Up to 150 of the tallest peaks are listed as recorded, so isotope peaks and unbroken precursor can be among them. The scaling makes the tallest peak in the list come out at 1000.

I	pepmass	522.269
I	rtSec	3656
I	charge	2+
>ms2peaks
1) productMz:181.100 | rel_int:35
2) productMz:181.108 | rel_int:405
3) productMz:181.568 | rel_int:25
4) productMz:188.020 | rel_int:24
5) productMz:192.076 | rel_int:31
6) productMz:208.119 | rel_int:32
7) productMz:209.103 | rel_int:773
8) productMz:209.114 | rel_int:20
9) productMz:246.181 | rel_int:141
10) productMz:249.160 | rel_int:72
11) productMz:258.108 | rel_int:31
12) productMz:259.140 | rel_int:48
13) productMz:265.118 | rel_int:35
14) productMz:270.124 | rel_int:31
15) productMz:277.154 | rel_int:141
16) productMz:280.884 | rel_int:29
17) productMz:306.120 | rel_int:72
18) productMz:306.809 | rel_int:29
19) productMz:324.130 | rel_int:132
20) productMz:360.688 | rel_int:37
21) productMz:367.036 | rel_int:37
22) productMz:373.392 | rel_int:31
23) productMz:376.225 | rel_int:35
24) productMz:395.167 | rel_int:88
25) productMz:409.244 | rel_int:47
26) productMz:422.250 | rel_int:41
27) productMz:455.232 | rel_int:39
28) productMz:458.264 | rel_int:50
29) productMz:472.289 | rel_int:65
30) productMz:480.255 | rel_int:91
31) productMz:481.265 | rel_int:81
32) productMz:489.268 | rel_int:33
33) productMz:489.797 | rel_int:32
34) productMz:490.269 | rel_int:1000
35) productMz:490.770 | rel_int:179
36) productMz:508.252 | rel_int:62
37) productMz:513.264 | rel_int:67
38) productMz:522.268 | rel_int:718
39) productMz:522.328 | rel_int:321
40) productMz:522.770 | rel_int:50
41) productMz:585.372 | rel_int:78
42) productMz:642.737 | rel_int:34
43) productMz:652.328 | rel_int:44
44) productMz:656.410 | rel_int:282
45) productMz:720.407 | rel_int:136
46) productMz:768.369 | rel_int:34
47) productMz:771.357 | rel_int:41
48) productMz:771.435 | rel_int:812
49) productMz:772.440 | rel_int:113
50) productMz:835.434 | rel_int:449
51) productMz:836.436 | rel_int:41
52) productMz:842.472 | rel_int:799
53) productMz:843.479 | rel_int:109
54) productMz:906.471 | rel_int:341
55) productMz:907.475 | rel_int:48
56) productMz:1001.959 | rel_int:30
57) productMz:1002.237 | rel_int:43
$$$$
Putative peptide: HADAIM[+15.9949]LTR (confidence 99%)
Cleavages seen: 6 of 8
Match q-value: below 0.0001
Source protein: Uncharacterized protein (CT1773, Q8KBL3)
Position in protein: 81-89
Species: Chlorobaculum tepidum
Precursor neutral mass: 1042.523 Da
Order not fixed by the main ion series: M6-L7, T8-R9
Ions assigned: 490.269 [prec-CH4SO(2+)], 771.435 [y7-CH4SO], 842.472 [y8-CH4SO], 209.103 [b2], 522.268 [prec(2+)], 835.434 [y7], 181.108 [a2], 906.471 [y8], 656.410 [y6-CH4SO], 490.770 [prec-CH4SO(2+)+i], 720.407 [y6], 324.130 [b3], 772.440 [y7-CH4SO+i], 843.479 [y8-CH4SO+i], 480.255 [a5], 395.167 [b4], 585.372 [y5-CH4SO], 306.120 [b3-H2O], 513.264 [prec-H2O(2+)], 472.289 [y4-CH4SO], 508.252 [b5], 522.770 [prec(2+)+i], 907.475 [y8+i], 259.140 [y2-NH3], 836.436 [y7+i], 768.369 [b7], 258.108 [int(ADA)]

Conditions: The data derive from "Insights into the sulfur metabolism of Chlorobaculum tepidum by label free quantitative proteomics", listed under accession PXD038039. The sample derives from Chlorobaculum tepidum TLS. Recorded for this sample: material: whole cell lysate; time: 40 hours post incubation. The proteins had been digested by trypsin. The spectra were recorded with HCD fragmentation.